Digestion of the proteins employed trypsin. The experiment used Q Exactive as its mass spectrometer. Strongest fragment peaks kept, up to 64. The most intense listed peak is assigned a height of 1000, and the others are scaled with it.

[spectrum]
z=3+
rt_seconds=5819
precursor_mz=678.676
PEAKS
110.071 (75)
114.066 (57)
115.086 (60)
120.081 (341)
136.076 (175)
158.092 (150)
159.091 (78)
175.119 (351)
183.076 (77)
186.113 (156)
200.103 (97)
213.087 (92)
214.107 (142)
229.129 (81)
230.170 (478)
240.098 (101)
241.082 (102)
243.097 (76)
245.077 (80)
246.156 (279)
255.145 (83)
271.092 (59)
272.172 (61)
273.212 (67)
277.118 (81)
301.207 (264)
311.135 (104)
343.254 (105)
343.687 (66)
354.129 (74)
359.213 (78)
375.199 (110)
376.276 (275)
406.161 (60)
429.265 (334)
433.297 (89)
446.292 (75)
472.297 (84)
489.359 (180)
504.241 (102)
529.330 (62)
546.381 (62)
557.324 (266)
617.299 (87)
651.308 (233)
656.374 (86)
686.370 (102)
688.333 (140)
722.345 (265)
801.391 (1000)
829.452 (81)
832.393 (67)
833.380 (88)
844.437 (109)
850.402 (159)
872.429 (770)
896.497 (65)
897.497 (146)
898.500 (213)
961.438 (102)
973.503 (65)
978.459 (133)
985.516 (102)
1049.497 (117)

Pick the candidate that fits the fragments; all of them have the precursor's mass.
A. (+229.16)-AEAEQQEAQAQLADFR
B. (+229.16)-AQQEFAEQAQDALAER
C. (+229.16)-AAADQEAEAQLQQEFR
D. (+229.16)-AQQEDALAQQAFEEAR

Option D, (+229.16)-AQQEDALAQQAFEEAR. Matched b and y ions stand at 3 for A, 6 for B, 3 for C and 16 for D.

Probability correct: 99%
Peak annotations:
- 175.119: y1 +R
- 246.156: y2 +A
- 375.199: y3 +E
- 504.241: y4 +E
- 651.308: y5 +F
- 722.345: y6 +A
- 850.402: y7 +Q
- 978.459: y8 +Q
- 1049.497: y9 +A
- 301.207: b1 +(+229.16)-A
- 429.265: b2 +Q
- 557.324: b3 +Q
- 686.370: b4 +E
- 801.391: b5 +D
- 872.429: b6 +A
- 985.516: b7 +L
- 158.092: y1-NH3
- 229.129: y2-NH3
- 832.393: y7-H2O
- 833.380: y7-NH3
- 961.438: y8-NH3
- 273.212: a1
- 529.330: a3
- 844.437: a6
- 200.103: int(AQ)
- 245.077: int(ED)
- 277.118: int(FE)
- 406.161: int(FEE)
- 120.081: imm(F)
- 230.170: intact tag